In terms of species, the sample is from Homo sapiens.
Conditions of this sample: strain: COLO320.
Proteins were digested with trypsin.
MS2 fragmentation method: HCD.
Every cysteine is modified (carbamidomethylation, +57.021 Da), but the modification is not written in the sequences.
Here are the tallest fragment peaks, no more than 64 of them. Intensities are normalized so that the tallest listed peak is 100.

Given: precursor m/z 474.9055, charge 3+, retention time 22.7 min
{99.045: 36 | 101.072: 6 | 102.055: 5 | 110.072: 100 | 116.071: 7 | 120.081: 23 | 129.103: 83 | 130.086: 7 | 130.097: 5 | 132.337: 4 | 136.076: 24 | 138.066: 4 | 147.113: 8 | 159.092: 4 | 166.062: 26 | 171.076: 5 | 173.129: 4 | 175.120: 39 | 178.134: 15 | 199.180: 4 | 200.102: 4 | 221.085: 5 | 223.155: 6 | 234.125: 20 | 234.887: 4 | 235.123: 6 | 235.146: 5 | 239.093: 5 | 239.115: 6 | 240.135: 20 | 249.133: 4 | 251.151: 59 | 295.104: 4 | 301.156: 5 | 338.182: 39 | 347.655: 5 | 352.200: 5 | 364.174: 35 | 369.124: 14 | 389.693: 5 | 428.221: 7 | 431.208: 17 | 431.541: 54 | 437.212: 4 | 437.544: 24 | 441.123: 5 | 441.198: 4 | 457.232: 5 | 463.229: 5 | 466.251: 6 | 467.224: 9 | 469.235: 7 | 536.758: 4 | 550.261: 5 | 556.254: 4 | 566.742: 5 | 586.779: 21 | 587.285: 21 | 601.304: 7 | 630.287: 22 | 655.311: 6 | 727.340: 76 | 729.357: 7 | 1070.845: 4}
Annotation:
175.12 y1
338.18 y2
467.22 y3
630.29 y4
727.34 y5
364.17 y5++
428.22 y6++
586.78 y9++
655.31 y10++
437.21 y10+++
251.15 b2
352.20 b3
550.26 b5-H2O
223.16 a2
239.12 int HT
102.06 imm. E
110.07 imm. H
136.08 imm. Y
587.29 y9++ 13C
Rank 1: IHTSEKPYEYR - very strong, 99%
Modified residues: none
Elemental formula: C64H95N17O20
Calculated monoisotopic mass: 1421.6939 Da
Precursor error: +0.5 ppm
Matched intensity: 49%
Cleavages seen: 9 of 10
Protein: Zinc finger protein 566 (ZNF566, Q969W8)
Residues: 388-398
Protein's organism: Homo sapiens
Measured neutral mass: 1421.695 Da